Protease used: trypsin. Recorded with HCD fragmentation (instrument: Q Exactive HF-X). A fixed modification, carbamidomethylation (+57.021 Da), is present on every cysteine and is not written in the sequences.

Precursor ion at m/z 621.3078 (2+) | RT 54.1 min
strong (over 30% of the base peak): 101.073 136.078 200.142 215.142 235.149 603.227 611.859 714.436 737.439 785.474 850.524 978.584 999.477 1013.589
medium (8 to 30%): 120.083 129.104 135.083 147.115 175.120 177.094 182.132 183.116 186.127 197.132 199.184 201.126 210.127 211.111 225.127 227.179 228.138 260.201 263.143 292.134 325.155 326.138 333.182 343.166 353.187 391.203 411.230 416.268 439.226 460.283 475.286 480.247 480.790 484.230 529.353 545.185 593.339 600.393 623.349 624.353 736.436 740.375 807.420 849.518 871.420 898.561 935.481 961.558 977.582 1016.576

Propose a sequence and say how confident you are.
ELGAMM(+15.99)LFGEK
Posterior probability: 99%

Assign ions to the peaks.
  120.083 F immonium
  129.104 y1-H2O+
  147.115 y1+
  215.142 a2+
  225.127 b2-H2O+
  333.182 y3+
  353.187 b4-H2O+
  480.247 y4+
  484.230 b5-H2O+
  593.339 y5+
  740.375 y6+
  807.420 y7-CH4SO+
  871.420 y7+
  935.481 y9-CH4SO+
  999.477 y9+
Probable co-eluting peptide: VYQLLYAELK, charge 2, m/z 620.36; its peaks: y2+ 260.201, b2+ 263.143, b3+ 391.203, y4+ 460.283, y5+ 623.349, y6+ 736.436, y7+ 849.518, y8+ 977.582